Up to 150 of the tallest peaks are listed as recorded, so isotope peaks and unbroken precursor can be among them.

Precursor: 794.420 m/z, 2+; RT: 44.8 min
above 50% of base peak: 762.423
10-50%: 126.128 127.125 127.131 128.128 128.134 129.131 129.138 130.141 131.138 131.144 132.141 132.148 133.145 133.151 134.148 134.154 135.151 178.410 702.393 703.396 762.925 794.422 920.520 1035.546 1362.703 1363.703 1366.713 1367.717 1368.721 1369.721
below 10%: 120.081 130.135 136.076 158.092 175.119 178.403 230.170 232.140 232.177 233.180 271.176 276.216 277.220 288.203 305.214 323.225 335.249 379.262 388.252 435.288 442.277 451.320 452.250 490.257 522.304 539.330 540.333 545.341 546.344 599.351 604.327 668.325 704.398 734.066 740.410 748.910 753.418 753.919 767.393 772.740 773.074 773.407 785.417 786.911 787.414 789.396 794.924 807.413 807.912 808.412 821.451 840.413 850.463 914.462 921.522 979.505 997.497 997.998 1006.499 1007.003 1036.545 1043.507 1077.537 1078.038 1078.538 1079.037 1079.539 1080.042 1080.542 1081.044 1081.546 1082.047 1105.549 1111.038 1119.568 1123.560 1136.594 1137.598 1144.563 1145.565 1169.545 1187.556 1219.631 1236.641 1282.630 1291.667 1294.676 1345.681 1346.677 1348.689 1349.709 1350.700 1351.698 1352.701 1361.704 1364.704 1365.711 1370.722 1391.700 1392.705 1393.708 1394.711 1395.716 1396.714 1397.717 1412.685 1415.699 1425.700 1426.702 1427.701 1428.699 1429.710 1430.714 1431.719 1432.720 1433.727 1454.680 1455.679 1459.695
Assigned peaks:
175.12 y1 +R
288.20 y2 +I
545.34 y5 +GSI
821.45 y7 +FE
920.52 y8 +V
1035.55 y9 +D
1136.59 y10 +T
452.25 b1 +[TMTpro]-M[Oxidation]
668.33 b3 +TD
767.39 b4 +V
914.46 b5 +F
1043.51 b6 +E
1187.56 b8 +GS
158.09 y1-NH3
271.18 y2-NH3
1119.57 y10-NH3
604.33 b3-CH4SO
703.40 b4-CH4SO
850.46 b5-CH4SO
979.51 b6-CH4SO
1123.56 b8-CH4SO
1169.55 b8-H2O
1236.64 b9-CH4SO
1282.63 b9-H2O
762.42 precursor-CH4SO++
785.42 precursor-H2O++
794.42 precursor++
120.08 immonium F
305.21 intact tag
126.13 tag reporter
127.13 tag reporter
127.13 tag reporter
128.13 tag reporter
128.13 tag reporter
129.13 tag reporter
129.14 tag reporter
130.14 tag reporter
130.14 tag reporter
131.14 tag reporter
131.14 tag reporter
132.14 tag reporter
132.15 tag reporter
133.15 tag reporter
133.15 tag reporter
134.15 tag reporter
134.15 tag reporter
135.15 tag reporter
546.34 y5 isotope
704.40 b4-CH4SO isotope
762.93 precursor-CH4SO++ isotope
794.92 precursor++ isotope
921.52 y8 isotope
1036.55 y9 isotope
1137.60 y10 isotope
Proposed sequence: [TMTpro]-M[Oxidation]TDVFEGSIIR, very high, 99%
Modified residues: a TMTpro tag on the N-terminus and oxidation on M1 | Calculated mass: 1586.8299 Da | Cleavages seen: 9 of 10 | Protein's organism: Homo sapiens | Observed mass: 1586.825 Da | Residues whose order the peaks leave open: G7-S8

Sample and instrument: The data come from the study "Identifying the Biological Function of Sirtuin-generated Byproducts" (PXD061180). Organism of origin: Homo sapiens. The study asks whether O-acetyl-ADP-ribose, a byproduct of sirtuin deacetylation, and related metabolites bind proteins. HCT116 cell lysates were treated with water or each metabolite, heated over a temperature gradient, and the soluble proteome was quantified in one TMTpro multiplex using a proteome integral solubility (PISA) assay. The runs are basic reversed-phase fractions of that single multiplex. The sample: strain: HCT116; material: cell lysate; extract: soluble fraction after 48-58 °C heat gradient; multiplexed treatments: water control, O-acetyl-ADP-ribose, ADP-ribose, nicotinamide, NAD, AMP (1 mM each). The enzyme used for digestion was trypsin. Instrument = Orbitrap Fusion Lumos; fragmentation = HCD.